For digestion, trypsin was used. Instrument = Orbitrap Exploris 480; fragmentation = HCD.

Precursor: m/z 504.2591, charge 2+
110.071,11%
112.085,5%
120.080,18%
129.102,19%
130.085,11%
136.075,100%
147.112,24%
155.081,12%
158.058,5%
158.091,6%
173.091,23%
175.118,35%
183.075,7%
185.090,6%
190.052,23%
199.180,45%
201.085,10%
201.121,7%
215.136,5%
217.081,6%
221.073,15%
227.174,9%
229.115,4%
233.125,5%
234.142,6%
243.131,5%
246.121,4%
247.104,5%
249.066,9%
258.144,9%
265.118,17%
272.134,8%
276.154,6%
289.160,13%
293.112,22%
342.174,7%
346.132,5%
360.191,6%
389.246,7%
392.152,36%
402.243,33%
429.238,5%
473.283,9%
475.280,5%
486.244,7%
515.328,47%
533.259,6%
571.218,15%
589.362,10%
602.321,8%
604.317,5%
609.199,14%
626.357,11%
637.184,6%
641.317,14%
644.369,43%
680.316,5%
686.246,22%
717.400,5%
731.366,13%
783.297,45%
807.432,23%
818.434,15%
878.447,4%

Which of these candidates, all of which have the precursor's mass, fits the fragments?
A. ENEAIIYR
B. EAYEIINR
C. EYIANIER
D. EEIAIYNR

B

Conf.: high
Annotated peaks: 112.09 is immonium R-NH3; 136.08 is immonium Y; 158.09 is y1-NH3; 173.09 is a2; 175.12 is y1; 183.08 is b2-H2O; 201.09 is b2; 272.13 is y2-NH3; 289.16 is y2; 402.24 is y3; 515.33 is y4; 626.36 is y5-H2O; 644.37 is y5; 807.43 is y6